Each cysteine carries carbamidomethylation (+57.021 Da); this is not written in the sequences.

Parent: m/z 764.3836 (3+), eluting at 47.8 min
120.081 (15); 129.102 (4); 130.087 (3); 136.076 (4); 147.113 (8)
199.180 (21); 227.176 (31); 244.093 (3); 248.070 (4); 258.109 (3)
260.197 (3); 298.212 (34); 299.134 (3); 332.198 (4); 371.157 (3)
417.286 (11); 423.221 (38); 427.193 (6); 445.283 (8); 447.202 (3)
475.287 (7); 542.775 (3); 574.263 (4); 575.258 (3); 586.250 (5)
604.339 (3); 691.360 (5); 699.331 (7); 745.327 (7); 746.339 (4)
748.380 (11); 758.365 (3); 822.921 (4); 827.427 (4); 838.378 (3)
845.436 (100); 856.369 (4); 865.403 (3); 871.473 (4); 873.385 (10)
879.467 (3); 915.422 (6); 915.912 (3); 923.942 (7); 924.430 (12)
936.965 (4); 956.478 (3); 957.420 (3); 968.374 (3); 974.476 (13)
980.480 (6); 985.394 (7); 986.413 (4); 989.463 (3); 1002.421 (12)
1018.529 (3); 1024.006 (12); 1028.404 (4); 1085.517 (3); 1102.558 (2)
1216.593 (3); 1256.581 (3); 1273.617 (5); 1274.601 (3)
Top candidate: ILAFPSNQFGNQEPGSESQIK - 99%
Formula: C101H155N27O34
Calculated monoisotopic mass: 2290.1230 Da
Precursor mass error: +2.6 ppm
Backbone bonds with an ion: 15 of 20
Measured neutral mass: 2290.129 Da
Residues whose order the peaks leave open: P5-Q8, S18-Q19
Assigned peaks:
mz,ion
147.113,y1
260.197,y2
475.287,y4
604.339,y5
691.360,y6
748.380,y7
845.436,y8
423.221,y8 2+
974.476,y9
1102.558,y10
1216.593,y11
1273.617,y12
923.942,y17 2+
227.176,b2
298.212,b3
445.283,b4
871.473,b8
1018.529,b9
129.102,y1-H2O
130.087,y1-NH3
827.427,y8-H2O
956.478,y9-H2O
1085.517,y10-NH3
542.775,y10-H2O 2+
1256.581,y12-NH3
915.422,y17-NH3 2+
199.180,a2
417.286,a4
758.365,parent-H2O 3+
258.109,internal QE
299.134,internal PSN
332.198,internal LAF
371.157,internal EPGS
427.193,internal PSNQ
447.202,internal NQFG
574.263,internal PSNQF
586.250,internal PGSESQ
120.081,Imm-F

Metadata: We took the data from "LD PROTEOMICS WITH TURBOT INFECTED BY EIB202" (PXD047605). Taxonomy: Scophthalmus maximus. Digestion enzyme: trypsin. Spectra from Q Exactive HF, fragmentation method HCD.